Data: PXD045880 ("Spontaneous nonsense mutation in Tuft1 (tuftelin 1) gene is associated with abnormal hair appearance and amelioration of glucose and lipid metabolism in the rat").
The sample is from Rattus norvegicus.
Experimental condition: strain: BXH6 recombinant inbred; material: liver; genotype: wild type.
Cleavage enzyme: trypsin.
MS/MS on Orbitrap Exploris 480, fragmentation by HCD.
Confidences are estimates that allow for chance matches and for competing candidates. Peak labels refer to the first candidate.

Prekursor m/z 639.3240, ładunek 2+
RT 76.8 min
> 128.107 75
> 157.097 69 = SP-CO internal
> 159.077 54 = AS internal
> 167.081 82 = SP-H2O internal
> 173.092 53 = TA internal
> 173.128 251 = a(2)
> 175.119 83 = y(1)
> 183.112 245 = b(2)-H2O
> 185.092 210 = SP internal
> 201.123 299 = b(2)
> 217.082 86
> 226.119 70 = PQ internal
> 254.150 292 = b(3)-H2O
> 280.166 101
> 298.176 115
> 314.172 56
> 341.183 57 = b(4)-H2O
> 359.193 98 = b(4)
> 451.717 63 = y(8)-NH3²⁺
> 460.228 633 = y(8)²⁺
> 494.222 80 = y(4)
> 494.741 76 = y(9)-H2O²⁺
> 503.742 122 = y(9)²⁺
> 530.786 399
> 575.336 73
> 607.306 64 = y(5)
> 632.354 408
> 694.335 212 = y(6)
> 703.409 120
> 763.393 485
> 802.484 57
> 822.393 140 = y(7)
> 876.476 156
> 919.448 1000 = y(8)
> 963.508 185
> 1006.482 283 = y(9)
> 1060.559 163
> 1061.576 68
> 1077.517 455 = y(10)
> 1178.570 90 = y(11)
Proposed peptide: VTASPQSLC[Methylthio]GLR
Posterior probability: 0.99
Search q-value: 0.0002